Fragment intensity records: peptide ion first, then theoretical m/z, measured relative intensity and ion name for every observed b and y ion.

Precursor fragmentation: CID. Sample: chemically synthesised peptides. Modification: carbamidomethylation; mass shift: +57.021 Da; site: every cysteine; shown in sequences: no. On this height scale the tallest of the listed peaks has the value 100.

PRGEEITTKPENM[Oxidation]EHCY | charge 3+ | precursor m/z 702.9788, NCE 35
[254.161,1.0] b2
[342.112,10.0] y2
[440.225,2.0] b4
[479.171,4.0] y3
[506.775,9.0] b9(2+)
[548.197,13.0] y8(2+)
[555.301,3.0] b10(2+)
[569.268,11.0] b5
[608.213,2.0] y4
[612.245,26.0] y9(2+)
[619.822,4.0] b11(2+)
[662.768,4.0] y10(2+)
[676.844,5.0] b12(2+)
[682.352,100.0] b6
[750.362,2.0] b13(2+)
[755.249,4.0] y5
[769.834,7.0] y12(2+)
[783.400,12.0] b7
[814.883,10.0] b14(2+)
[834.356,3.0] y13(2+)
[869.292,10.0] y6
[883.412,48.0] b15(2+)
[884.447,21.0] b8
[927.388,5.0] y15(2+)
[963.428,2.0] b16(2+)
[998.334,2.0] y7
[1012.542,17.0] b9
[1095.387,45.0] y8
[1223.482,1.0] y9

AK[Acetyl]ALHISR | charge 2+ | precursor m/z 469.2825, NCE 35
[175.119,5.0] y1
[242.150,31.0] b2
[256.651,4.0] y4(2+)
[262.151,20.0] y2
[313.187,42.0] b3
[338.711,2.0] b6(2+)
[348.711,10.0] y6(2+)
[375.235,25.0] y3
[426.271,7.0] b4
[433.764,29.0] y7(2+)
[512.294,54.0] y4
[563.330,16.0] b5
[625.378,43.0] y5
[676.414,16.0] b6
[696.415,100.0] y6
[763.446,5.0] b7

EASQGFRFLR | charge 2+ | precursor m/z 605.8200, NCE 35
[175.119,8.0] y1
[201.087,2.0] b2
[288.203,6.0] y2
[369.724,2.0] y5(2+)
[398.235,6.0] y6(2+)
[416.178,2.0] b4
[435.271,18.0] y3
[462.264,5.0] y7(2+)
[473.199,1.0] b5
[505.780,16.0] y8(2+)
[518.764,2.0] b9(2+)
[541.299,100.0] y9(2+)
[591.373,10.0] y4
[738.441,2.0] y5
[776.369,7.0] b7
[795.462,3.0] y6
[923.521,5.0] y7
[1010.553,2.0] y8
[1036.521,26.0] b9

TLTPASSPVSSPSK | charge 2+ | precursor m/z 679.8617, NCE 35
[215.139,6.0] b2
[316.187,18.0] b3
[331.198,2.0] y3
[418.230,1.0] y4
[484.277,1.0] b5
[505.262,2.0] y5
[522.272,84.0] y11(2+)
[571.309,3.0] b6
[572.796,100.0] y12(2+)
[658.341,3.0] b7
[701.383,6.0] y7
[788.415,6.0] y8
[854.462,1.0] b9
[875.447,7.0] y9
[946.484,3.0] y10
[1028.526,2.0] b11
[1043.537,89.0] y11
[1144.584,16.0] y12

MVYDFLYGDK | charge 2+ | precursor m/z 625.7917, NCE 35
[231.116,14.0] b2
[319.161,4.0] y3
[394.180,4.0] b3
[482.225,8.0] y4
[509.206,4.0] b4
[510.737,5.0] y8(2+)
[560.271,1.0] y9(2+)
[595.309,5.0] y5
[656.275,2.0] b5
[742.377,9.0] y6
[769.359,6.0] b6
[857.404,17.0] y7
[932.422,4.0] b7
[1020.467,100.0] y8
[1104.471,2.0] b9
[1119.536,7.0] y9

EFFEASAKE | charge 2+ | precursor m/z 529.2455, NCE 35
[276.155,26.0] y2
[277.118,47.0] b2
[317.656,3.0] y6(2+)
[347.193,35.0] y3
[424.187,6.0] b3
[434.225,100.0] y4
[455.719,17.0] b8(2+)
[464.724,3.0] y8(2+)
[505.262,91.0] y5
[553.229,4.0] b4
[624.266,6.0] b5
[634.304,55.0] y6
[711.298,4.0] b6
[781.373,49.0] y7
[782.336,30.0] b7
[910.430,31.0] b8